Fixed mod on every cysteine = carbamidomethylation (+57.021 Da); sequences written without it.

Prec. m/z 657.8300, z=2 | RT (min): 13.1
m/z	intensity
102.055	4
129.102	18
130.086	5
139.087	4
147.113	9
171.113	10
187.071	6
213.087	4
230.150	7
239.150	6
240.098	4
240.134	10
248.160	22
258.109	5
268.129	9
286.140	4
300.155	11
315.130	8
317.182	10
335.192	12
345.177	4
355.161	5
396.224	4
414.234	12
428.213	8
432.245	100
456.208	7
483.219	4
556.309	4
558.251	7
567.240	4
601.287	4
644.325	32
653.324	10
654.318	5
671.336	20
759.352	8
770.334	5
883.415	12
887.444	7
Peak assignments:
102.055  E immonium
129.102  y(1)-H2O
130.086  y(1)-NH3
147.113  y(1)
171.113  b(2)
187.071  int. GE
213.087  int. DP
230.150  y(2)-H2O
240.098  int. EQ-H2O
248.160  y(2)
258.109  int. EQ
268.129  int. PST-H2O
286.140  int. PST
300.155  b(3)
315.130  int. GEQ
317.182  y(3)-H2O
335.192  y(3)
414.234  y(4)-H2O
428.213  b(4)
432.245  y(4)
456.208  int. KDPD
556.309  b(5)
601.287  y(11)++
644.325  y(6)
653.324  b(6)-H2O
671.336  b(6)
759.352  y(7)
883.415  b(8)
887.444  y(8)
Sequence: LGEQKDPDPSTK
Conf.: very strong
Modified residues: none; Calculated monoisotopic mass: 1313.6463 Da; Error: -0.7 ppm; Explained intensity: 86%; Bonds covered: 10 of 11; Precursor neutral mass: 1313.645 Da

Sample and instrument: The sample: run type: standard. Note that fragmentation was by HCD. Sample: chemically synthesised peptides.